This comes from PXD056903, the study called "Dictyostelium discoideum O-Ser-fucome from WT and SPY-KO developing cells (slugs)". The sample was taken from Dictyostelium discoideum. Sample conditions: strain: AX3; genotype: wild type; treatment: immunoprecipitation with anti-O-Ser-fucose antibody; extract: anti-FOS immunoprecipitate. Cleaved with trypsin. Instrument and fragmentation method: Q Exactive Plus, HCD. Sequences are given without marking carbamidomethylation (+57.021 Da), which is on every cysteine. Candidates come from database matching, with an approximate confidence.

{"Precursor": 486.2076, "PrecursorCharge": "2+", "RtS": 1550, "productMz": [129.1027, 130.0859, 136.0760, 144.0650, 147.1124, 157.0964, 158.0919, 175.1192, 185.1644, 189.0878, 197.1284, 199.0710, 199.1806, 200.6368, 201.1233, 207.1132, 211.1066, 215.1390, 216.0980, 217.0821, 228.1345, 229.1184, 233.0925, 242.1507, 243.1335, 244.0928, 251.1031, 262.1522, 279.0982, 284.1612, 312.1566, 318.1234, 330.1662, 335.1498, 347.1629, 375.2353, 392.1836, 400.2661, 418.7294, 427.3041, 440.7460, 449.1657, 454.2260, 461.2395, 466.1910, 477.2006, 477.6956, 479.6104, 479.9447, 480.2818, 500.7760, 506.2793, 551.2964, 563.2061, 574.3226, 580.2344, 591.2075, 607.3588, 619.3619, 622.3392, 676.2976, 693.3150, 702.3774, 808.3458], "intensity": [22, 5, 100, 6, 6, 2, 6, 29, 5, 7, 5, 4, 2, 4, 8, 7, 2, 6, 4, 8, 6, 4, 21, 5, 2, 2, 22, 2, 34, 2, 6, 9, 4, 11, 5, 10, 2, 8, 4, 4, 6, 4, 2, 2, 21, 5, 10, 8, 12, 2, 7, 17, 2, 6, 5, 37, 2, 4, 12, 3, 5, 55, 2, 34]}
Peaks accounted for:
- y1 +R, 175.1192
- y2 +C, 335.1498
- y3 +M, 466.1910
- y4 +N, 580.2344
- y5 +L, 693.3150
- y5++, 347.1629
- y6 +D, 808.3458
- b2 +YD, 279.0982
- b3 +L, 392.1836
- y1-NH3, 158.0919
- y2-NH3, 318.1234
- y3-NH3, 449.1657
- y4-NH3, 563.2061
- y5-NH3, 676.2976
- a2, 251.1031
- precursor-H2O++, 477.2006
- precursor-NH3++, 477.6956
- internal DL-CO, 201.1233
- internal LN, 228.1345
- internal DL, 229.1184
- immonium Y, 136.0760
Top candidate: YDLNMCR
Assignment confidence: almost certain, 99%
Modifications: only the fixed ones
Molecular formula: C39H62N12O13S2
Theoretical neutral mass: 970.4001 Da
Precursor error: +0.6 ppm
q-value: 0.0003
Source protein: Small ribosomal subunit protein uS14 (rps29, Q76P36)
Residues: 33-39
Taxon: Dictyostelium discoideum
Measured neutral mass: 970.401 Da
Residues whose order the peaks leave open: none